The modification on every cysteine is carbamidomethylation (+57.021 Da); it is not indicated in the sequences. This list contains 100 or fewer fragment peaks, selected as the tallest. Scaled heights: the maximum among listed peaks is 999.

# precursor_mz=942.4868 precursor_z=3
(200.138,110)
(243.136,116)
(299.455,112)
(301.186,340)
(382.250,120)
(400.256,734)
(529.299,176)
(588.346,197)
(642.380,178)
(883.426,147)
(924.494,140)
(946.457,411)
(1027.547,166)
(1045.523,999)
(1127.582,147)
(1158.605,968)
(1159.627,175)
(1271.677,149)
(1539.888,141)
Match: TAKVELAAQNEFDHLIVNEDVATAAR (high, 90%)
Modified residues: none
Elemental formula: C122H197N35O42
Error: +1.1 ppm
Protein: Guanylate kinase (gmk, A0AAJ5VEB2)
Protein positions: 267-292
Fragment assignments: 588.346 is y6+ | 946.457 is y9+ | 1045.523 is y10+ | 1158.605 is y11+ | 1271.677 is y12+ | 301.186 is b3+ | 400.256 is b4+ | 529.299 is b5+ | 642.380 is b6+ | 382.250 is b4-H2O+ | 200.138 is int. AK

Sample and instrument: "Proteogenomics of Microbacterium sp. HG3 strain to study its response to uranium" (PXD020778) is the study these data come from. Taxonomy: Microbacterium sp. Recorded for this sample: strain: HG3. The peptides result from digestion with trypsin. Note that the instrument was Q Exactive HF.